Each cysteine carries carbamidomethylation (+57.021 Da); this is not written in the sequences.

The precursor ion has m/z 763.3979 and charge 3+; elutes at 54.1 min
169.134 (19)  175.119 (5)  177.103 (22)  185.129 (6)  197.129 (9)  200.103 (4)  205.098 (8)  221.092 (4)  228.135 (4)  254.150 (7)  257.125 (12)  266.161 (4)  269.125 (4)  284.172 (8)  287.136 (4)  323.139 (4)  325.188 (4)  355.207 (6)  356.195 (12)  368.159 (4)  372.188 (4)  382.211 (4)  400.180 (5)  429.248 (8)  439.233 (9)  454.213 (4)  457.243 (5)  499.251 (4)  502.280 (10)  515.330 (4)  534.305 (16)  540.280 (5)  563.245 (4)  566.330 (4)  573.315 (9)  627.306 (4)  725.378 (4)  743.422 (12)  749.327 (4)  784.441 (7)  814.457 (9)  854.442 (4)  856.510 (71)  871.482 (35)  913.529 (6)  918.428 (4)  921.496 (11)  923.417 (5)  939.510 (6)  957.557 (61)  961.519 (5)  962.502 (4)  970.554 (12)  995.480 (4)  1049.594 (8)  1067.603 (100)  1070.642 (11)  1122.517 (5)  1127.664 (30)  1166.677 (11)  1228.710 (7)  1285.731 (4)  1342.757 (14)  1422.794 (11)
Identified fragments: 284.172 [y2 +HK], 355.207 [y3 +A], 502.280 [y4 +F], 573.315 [y5 +A], 743.422 [y7 +GL], 814.457 [y8 +A], 871.482 [y9 +G], 970.554 [y10 +V], 1067.603 [y11 +P], 534.305 [y11^2], 1166.677 [y12 +V], 1422.794 [y15 +GAQ], 205.098 [b2 +GF], 368.159 [b3 +Y], 923.417 [b10], 1122.517 [b12 +AQ], 266.161 [y2-H2O], 854.442 [y9-NH3], 749.327 [b8-H2O], 177.103 [a2], 169.134 [internal-VP-CO], 185.129 [internal-LA], 197.129 [internal-VP], 200.103 [internal-AQ], 221.092 [internal-YG], 228.135 [internal-QV], 254.150 [internal-PVG], 257.125 [internal-GAQ], 325.188 [internal-QVP], 356.195 [internal-VGAQ], 382.211 [internal-PVGAG]
Candidate peptides:
1. GFYGGN[Deamidated]GIVGAQVPVGAGLAFAHK - 0.90
Modifications: deamidation on N6; Precursor mass error: -1.3 ppm; Intensity explained: 53%; Cleavages seen: 14 of 23; Protein match: Pyruvate dehydrogenase E1 component subunit alpha (FUG_LOCUS407464, A0A2H3HTB8); Observed mass: 2287.172 Da

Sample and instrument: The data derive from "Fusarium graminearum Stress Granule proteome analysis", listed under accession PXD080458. Sampled organism(s): Fusarium graminearum. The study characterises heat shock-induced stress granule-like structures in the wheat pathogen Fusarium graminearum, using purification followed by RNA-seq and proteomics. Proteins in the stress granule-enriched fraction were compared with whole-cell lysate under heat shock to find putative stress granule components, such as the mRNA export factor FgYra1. The sample: extract: stress granule-enriched fraction. The protease here was trypsin. For these measurements the instrument was Q Exactive.